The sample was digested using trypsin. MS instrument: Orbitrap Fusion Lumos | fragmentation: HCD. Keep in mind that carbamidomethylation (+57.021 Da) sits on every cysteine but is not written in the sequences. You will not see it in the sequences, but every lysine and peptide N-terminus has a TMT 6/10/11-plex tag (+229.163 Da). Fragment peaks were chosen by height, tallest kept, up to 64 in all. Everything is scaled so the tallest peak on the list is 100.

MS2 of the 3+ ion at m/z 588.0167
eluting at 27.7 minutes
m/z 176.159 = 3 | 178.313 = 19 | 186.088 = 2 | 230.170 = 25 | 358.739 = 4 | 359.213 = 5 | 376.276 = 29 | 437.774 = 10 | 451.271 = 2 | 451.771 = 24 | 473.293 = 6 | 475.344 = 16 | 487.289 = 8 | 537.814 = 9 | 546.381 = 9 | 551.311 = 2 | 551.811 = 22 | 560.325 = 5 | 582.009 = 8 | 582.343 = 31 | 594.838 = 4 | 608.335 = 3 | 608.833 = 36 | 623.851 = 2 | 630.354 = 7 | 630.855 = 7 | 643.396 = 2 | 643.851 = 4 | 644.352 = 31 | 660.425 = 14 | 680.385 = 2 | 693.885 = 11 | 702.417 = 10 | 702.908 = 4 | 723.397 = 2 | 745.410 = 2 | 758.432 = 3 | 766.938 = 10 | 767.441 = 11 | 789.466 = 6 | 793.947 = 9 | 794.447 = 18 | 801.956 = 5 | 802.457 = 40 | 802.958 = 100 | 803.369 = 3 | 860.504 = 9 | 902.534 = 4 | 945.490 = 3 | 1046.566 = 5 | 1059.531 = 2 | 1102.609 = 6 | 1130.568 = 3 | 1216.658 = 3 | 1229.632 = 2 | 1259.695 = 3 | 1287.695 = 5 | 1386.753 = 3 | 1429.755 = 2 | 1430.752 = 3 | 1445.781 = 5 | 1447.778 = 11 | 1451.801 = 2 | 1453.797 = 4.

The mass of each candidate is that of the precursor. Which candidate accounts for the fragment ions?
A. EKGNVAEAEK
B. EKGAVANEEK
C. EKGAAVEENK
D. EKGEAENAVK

(D)
Matching b and y ions: 7 for A, 7 for B, 7 for C and 21 for D.

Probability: 99%
Peak labels: 376.28 y(1), 475.34 y(2), 546.38 y(3), 660.43 y(4), 789.47 y(5), 860.50 y(6), 1046.57 y(8), 702.42 y(9) 2+, 359.21 b(1), 358.74 b(2) 2+, 902.53 b(4), 451.77 b(4) 2+, 487.29 b(5) 2+, 1102.61 b(6), 551.81 b(6) 2+, 1216.66 b(7), 608.83 b(7) 2+, 1287.70 b(8), 644.35 b(8) 2+, 1386.75 b(9), 693.89 b(9) 2+, 643.40 y(4)-NH3, 1259.70 a(8), 582.01 precursor-H2O 3+, 582.34 precursor-NH3 3+, 186.09 internal NA, 230.17 tag ion